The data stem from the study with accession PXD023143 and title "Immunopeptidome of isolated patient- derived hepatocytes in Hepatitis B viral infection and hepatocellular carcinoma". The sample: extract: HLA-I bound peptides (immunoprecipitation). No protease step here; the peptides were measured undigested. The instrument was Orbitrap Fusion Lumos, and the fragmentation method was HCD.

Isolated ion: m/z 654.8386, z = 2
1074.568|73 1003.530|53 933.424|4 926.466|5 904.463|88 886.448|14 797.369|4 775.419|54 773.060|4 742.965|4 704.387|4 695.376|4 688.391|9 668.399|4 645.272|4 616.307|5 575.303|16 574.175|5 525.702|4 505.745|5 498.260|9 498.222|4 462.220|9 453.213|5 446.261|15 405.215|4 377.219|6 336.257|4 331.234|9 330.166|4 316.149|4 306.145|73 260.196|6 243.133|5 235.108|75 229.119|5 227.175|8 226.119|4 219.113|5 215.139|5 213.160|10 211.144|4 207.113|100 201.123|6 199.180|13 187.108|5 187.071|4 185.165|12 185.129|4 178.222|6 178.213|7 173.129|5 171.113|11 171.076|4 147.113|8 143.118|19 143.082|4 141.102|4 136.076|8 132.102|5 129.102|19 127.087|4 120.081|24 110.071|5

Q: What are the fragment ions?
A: y1 +K at 147.113; y2 +L at 260.196; y3 +A at 331.234; y4 +D at 446.261; y5 +E at 575.303; y6 +I at 688.391; y7 +S at 775.419; y8 +E at 904.463; y9 +V at 1003.530; y10 +A at 1074.568; b2 +SF at 235.108; b3 +A at 306.145; b4 +V at 405.215; y1-H2O at 129.102; y8-H2O at 886.448; a2 at 207.113; a4 at 377.219; int. AV-CO at 143.118; int. AV at 171.113; int. SI-CO at 173.129; int. AL at 185.129; int. DA at 187.071; int. SI at 201.123; int. IE-CO at 215.139; int. FA at 219.113; int. VE at 229.119; int. IE at 243.133; int. VES at 316.149; int. ESI at 330.166; immonium F at 120.081

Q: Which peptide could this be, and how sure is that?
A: SFAVESIEDALK
Assignment confidence: almost certain
Other contenders: none close